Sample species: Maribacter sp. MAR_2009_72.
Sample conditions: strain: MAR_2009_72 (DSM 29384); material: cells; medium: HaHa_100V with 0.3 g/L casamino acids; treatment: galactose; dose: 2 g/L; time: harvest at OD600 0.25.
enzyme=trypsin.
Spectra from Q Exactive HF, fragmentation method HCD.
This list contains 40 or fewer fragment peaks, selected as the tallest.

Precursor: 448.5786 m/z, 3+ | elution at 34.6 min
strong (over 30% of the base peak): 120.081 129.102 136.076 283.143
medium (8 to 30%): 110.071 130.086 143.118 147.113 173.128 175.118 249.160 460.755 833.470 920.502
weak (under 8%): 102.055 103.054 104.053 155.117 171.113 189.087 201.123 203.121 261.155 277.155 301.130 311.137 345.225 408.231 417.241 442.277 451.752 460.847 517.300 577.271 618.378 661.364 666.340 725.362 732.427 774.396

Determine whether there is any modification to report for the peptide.
None.

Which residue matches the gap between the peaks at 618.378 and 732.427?
Measured gap 114.049 versus residue mass 114.043: a match to asparagine (N).

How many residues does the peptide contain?
11 residues in total.

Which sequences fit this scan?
{"FYISTNTKLEK": "almost certain"}

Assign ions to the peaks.
Imm-E	102.055
Imm-F	120.081
y1-H2O	129.102
y1-NH3	130.086
Imm-Y	136.076
y1	147.113
internal IS-CO	173.128
internal ST	189.087
internal IS	201.123
internal YI-CO	249.160
internal YI	277.155
a2	283.143
b2	311.137
y7-H2O^2	408.231
y7^2	417.241
y8-H2O^2	451.752
y8^2	460.755
y9^2	517.300
y5	618.378
y6	732.427
y7	833.470
y8	920.502

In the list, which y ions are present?
y1, y5, y6, y7, y8 and y9.